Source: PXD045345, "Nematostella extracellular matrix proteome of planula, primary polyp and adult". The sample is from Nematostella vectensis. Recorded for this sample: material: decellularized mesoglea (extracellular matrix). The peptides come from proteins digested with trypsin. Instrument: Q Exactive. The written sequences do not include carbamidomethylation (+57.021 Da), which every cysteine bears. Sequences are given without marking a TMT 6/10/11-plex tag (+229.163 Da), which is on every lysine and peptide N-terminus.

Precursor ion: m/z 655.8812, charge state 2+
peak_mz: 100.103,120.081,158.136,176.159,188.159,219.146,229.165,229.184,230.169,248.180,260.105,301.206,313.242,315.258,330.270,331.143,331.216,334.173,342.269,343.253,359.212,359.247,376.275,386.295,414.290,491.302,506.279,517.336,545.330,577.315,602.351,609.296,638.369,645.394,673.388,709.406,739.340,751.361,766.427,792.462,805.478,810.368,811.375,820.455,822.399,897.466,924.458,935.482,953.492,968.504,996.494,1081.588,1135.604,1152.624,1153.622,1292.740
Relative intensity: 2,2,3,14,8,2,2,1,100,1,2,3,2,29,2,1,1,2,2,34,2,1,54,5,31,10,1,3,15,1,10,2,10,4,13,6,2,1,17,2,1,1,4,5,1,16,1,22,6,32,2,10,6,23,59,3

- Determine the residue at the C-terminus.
  K, that is, lysine.

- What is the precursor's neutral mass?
  The calculation (m/z − 1.00728) × 2 returns 1309.748 Da.

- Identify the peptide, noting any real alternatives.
  IAMGAFDK
Confidence: secure, 99%

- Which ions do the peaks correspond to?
  230.169 intact tag, 376.275 y1, 343.253 b1, 968.504 y7, 414.290 b2, 315.258 a1, 935.482 b7, 766.427 y5, 897.466 y6, 545.330 b3, 673.388 b5, 602.351 b4, 638.369 y3, 491.302 y2, 709.406 y4, 820.455 b6, 386.295 a2, 645.394 a5, 517.336 a3, 792.462 a6, 120.081 imm F, 260.105 int. AMG, 359.247 y1-NH3, 331.143 int. AMGA

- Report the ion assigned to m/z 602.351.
  m/z 602.351 represents b4, namely the first 4 residues (IAMG), charge 1+.

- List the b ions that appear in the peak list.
  b1, b2, b3, b4, b5, b6 and b7.